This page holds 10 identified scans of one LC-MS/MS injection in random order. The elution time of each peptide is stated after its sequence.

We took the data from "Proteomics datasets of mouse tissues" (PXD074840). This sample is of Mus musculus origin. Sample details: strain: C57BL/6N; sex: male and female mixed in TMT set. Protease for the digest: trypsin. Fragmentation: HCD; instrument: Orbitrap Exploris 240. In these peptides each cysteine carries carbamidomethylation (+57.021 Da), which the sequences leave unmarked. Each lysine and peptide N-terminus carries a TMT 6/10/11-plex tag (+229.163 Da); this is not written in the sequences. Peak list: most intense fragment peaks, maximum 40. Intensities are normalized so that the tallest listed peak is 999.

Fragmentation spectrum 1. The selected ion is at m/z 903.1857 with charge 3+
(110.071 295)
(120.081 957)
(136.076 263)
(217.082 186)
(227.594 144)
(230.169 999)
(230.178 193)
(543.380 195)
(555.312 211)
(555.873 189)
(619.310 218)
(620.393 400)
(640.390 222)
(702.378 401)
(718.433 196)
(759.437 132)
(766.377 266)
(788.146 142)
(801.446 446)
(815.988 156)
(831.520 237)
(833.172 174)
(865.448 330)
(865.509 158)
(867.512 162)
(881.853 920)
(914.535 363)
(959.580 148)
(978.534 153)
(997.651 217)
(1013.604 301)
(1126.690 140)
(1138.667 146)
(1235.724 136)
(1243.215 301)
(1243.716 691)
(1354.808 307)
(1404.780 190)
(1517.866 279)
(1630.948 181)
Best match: GM[Oxidation]GGAFVLVLYDEIKKYT
Estimated confidence: high, 99%
Fragment annotation: F immonium 120.081, Y immonium 136.076, whole tag 230.169, b5-CH4SO 555.312, y5++ 555.873, b5 619.310, y6++ 620.393, y3 640.390, b6-CH4SO 702.378, y8++ 759.437, b6 766.377, b7-CH4SO 801.446, y9++ 815.988, b7 865.448, y10++ 865.509, parent-CH4SO+++ 881.853, b8-CH4SO 914.535, b8 978.534, y4 997.651, b9-CH4SO 1013.604, b10-CH4SO 1126.690, y7 1354.808, b12-CH4SO 1404.780, y8 1517.866, y9 1630.948
Elution time: 91.8 minutes

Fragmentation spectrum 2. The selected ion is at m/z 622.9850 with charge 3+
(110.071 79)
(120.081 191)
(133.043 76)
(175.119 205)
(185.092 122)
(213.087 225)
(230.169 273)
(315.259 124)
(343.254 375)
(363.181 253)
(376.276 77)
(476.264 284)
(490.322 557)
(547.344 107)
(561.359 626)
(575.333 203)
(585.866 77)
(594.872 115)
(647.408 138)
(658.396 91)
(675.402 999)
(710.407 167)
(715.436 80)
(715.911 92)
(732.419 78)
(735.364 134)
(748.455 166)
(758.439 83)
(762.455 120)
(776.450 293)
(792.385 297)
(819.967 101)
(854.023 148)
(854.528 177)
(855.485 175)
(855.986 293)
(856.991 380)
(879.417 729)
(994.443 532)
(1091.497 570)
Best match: IFANTPDSGCVLGMR
Estimated confidence: high, 99%
Fragment annotation: F immonium 120.081, C(cam) immonium 133.043, y1 175.119, internal PD-CO 185.092, internal PD 213.087, whole tag 230.169, a1 315.259, b1 343.254, y3 363.181, y4 476.264, b2 490.322, b3 561.359, y5 575.333, a4 647.408, b4 675.402, y6 735.364, a5 748.455, b5-H2O 758.439, b5 776.450, y7 792.385, b6-H2O 855.485, y8 879.417, y9 994.443, y10 1091.497
Elution time: 57.5 minutes

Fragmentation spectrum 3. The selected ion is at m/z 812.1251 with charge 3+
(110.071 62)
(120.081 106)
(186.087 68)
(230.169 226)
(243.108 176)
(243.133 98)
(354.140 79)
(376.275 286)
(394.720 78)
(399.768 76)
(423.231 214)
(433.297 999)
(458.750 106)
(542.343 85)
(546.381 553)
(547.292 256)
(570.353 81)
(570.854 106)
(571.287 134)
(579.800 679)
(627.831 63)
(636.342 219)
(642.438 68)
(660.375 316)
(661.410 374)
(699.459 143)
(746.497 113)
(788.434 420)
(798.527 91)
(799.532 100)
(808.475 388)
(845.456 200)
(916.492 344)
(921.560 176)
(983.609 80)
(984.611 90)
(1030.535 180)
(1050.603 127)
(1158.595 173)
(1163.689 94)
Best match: TSEIQGANQLLELFDLGK
Estimated confidence: high, 99%
Fragment annotation: F immonium 120.081, internal QG 186.087, whole tag 230.169, internal NQ 243.108, internal EI 243.133, y1 376.275, y2 433.297, y3 546.381, b3 547.292, b4 660.375, y4 661.410, b5 788.434, y5 808.475, b6 845.456, b7 916.492, y6 921.560, b8 1030.535, y7 1050.603, b9 1158.595, y8 1163.689
Apparently also in the isolation window: ITVVGVGQVGMACAISILGK (3+), giving b4 642.438, b5 699.459, y5 746.497, b6 798.527, b8 983.609
Elution time: 85.0 minutes

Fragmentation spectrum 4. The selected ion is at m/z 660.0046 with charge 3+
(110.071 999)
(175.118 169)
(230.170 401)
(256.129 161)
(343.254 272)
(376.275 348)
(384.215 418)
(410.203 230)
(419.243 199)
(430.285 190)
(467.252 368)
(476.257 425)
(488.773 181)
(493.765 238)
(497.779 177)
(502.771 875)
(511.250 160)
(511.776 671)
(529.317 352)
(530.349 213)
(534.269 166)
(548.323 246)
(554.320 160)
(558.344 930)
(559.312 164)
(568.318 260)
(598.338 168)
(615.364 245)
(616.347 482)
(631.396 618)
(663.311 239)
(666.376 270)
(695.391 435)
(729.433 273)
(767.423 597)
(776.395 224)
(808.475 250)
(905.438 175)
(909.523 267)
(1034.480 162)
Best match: LGESLSQEELEDMIR
Estimated confidence: high, 99%
Fragment annotation: y1 175.118, whole tag 230.170, b1 343.254, y3 419.243, b3 529.317, y4 534.269, b4-H2O 598.338, b4 616.347, y5 663.311, b5 729.433, y6 776.395, y7 905.438, y8 1034.480
Elution time: 62.6 minutes

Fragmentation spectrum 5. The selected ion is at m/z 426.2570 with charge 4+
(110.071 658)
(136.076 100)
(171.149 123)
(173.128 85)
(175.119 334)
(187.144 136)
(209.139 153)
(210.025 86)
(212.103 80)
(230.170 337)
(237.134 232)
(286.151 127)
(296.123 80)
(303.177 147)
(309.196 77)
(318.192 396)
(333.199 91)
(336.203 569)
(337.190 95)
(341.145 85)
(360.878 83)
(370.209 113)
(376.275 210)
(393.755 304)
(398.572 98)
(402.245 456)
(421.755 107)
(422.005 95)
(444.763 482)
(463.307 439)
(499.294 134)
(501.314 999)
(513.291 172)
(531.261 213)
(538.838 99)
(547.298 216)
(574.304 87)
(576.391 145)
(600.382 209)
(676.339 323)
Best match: EGDKHTLSK
Estimated confidence: high, 99%
Fragment annotation: H immonium 110.071, whole tag 230.170, y1 376.275, parent-H2O++++ 421.755, parent-NH3++++ 422.005, b4++ 444.763, y2 463.307, b5++ 513.291, b3 531.261, y3 576.391
Elution time: 24.3 minutes

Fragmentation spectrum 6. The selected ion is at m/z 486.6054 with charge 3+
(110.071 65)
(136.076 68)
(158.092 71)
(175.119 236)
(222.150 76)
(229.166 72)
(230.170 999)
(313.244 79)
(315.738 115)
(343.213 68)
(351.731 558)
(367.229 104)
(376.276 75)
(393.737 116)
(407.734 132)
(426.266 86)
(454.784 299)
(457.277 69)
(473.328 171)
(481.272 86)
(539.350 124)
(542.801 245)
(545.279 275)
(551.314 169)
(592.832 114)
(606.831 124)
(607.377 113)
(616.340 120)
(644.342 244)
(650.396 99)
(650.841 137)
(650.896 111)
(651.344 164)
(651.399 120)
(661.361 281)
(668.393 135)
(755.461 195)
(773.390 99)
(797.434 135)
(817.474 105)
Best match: GRLEEVGNQAR
Estimated confidence: high, 99%
Fragment annotation: y1-NH3 158.092, y1 175.119, b2++ 222.150, whole tag 230.170, b4++ 343.213, b5++ 407.734, b2-NH3 426.266, b3-NH3 539.350, b8++ 542.801, y5 545.279, b9++ 606.831, y6 644.342, b4-NH3 668.393, y7 773.390, b5-NH3 797.434
Elution time: 22.5 minutes

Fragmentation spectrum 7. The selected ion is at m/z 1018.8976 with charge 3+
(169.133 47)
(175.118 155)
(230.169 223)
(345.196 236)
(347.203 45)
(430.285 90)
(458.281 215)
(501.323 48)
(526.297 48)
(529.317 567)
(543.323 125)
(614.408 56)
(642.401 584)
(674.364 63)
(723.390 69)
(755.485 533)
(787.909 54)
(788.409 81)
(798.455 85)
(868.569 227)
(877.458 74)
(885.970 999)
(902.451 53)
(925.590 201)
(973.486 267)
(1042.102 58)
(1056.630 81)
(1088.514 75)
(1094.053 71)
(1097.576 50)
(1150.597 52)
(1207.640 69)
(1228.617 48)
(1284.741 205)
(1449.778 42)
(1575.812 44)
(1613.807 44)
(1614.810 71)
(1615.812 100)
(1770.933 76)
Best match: DLAILLGMLDPVEKDANNMPVTAR
Estimated confidence: high, 99%
Fragment annotation: y1 175.118, whole tag 230.169, b1 345.196, y3 347.203, a2 430.285, b2 458.281, a3 501.323, y5-NH3 526.297, b3 529.317, y5 543.323, a4 614.408, b4 642.401, y6 674.364, y11++ 723.390, b5 755.485, y12++ 787.909, y7 788.409, internal PVEKD 798.455, b6 868.569, y14-NH3++ 877.458, y14++ 885.970, y8 902.451, b7 925.590, y9 973.486, b8 1056.630, y10 1088.514, y18++ 1094.053, y19++ 1150.597, b10 1284.741, y14 1770.933
Elution time: 88.4 minutes

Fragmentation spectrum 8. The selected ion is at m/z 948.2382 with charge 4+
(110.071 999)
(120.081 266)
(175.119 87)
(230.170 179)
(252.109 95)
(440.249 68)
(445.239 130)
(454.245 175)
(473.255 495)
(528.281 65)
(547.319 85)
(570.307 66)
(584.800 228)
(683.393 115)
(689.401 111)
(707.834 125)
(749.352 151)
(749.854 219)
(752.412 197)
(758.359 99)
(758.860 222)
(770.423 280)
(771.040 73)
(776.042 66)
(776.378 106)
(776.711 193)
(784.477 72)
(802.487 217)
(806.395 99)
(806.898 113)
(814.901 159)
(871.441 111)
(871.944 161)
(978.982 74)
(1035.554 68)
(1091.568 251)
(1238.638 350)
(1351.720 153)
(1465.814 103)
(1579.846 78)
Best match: QDPLSHFNMDTLLMTTHNLLFGGTETVGTTLR
Estimated confidence: high, 99%
Fragment annotation: H immonium 110.071, F immonium 120.081, y1 175.119, whole tag 230.170, internal HN 252.109, b6-H2O++ 445.239, b6++ 454.245, b2 473.255, y5 547.319, b3 570.307, b8++ 584.800, b4 683.393, b10++ 707.834, b11-H2O++ 749.352, b11-H2O++ iso1 749.854, b5-H2O 752.412, b11++ 758.359, b5 770.423, b18+++ 776.042, b18+++ iso1 776.378, b18+++ iso2 776.711, b12++ 814.901, b13++ 871.441, b13++ iso1 871.944, y11 1091.568, y12 1238.638, y13 1351.720
Elution time: 91.6 minutes

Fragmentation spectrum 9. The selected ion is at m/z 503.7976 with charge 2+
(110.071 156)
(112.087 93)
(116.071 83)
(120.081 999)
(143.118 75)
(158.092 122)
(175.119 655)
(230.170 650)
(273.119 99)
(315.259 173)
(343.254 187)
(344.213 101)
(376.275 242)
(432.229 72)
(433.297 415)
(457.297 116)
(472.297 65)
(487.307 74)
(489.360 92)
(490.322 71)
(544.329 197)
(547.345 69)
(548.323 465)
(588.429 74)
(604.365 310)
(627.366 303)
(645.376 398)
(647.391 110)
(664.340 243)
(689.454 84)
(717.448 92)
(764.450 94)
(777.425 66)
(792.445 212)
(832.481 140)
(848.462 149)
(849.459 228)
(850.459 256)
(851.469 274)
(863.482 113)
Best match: IFGGLDR
Estimated confidence: high, 99%
Fragment annotation: R-NH3 immonium 112.087, F immonium 120.081, y1-NH3 158.092, y1 175.119, whole tag 230.170, y2-NH3 273.119, a1 315.259, b1 343.254, b2 490.322, b3 547.345, b4 604.365, y6 664.340, a5 689.454, b5 717.448, b6 832.481
Elution time: 48.2 minutes

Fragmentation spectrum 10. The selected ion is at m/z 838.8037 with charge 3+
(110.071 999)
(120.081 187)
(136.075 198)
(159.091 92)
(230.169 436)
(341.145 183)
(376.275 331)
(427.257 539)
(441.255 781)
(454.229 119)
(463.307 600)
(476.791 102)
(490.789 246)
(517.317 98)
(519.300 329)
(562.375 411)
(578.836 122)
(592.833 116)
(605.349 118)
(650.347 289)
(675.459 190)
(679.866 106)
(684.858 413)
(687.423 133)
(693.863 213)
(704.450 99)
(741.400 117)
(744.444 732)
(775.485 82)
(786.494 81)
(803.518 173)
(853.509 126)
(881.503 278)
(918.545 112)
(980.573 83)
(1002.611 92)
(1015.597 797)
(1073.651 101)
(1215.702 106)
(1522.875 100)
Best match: SLSLGGHVGFDSLPDQLVSK
Estimated confidence: high, 99%
Fragment annotation: H immonium 110.071, F immonium 120.081, whole tag 230.169, internal PDQ 341.145, y1 376.275, b7++ 441.255, internal LPDQ 454.229, y2 463.307, b8++ 490.789, b3 517.317, b9++ 519.300, y3 562.375, b10++ 592.833, b11++ 650.347, y4 675.459, b12-H2O++ 684.858, b5 687.423, b12++ 693.863, b13-H2O++ 741.400, b6 744.444, y5-NH3 786.494, y5 803.518, a7 853.509, b7 881.503, y6 918.545, b8 980.573, y7 1015.597, y9 1215.702
Apparently also in the isolation window: DFLAGGIAAAVSK (2+), giving b3 605.349, y5 704.450, y6 775.485, y9 1002.611, y10 1073.651
Elution time: 63.1 minutes